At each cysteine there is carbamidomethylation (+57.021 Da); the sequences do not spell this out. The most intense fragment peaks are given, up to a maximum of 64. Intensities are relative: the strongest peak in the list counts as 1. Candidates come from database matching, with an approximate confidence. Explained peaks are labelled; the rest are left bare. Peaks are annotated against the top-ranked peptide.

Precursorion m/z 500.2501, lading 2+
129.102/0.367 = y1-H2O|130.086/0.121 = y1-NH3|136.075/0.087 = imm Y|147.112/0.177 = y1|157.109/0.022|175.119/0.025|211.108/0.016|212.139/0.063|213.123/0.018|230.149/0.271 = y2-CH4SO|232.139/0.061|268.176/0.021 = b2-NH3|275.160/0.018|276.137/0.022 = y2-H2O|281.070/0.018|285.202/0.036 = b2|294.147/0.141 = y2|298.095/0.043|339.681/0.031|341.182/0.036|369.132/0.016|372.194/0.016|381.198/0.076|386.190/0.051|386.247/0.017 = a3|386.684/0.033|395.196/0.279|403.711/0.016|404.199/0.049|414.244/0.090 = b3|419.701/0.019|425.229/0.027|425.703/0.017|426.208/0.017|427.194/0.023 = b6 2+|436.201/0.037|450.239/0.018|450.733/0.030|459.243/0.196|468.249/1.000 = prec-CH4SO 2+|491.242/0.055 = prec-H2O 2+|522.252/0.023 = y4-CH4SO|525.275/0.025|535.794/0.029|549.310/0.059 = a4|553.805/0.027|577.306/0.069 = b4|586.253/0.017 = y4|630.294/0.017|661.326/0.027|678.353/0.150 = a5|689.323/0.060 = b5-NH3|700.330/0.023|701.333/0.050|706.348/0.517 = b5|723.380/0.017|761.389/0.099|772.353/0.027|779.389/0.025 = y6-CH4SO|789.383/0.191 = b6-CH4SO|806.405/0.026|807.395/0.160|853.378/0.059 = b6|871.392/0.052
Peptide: RKEYEM[+15.9949]K [0.99]
Formula: C42H70N12O14S; Explained intensity: 66%; Measured neutral mass: 998.486 Da; Stretches of unproven order: R1-K2

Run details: Organism(s): Homo sapiens. Proteins were subjected to digestion with trypsin. Instrument: Q Exactive HF (fragmentation by HCD).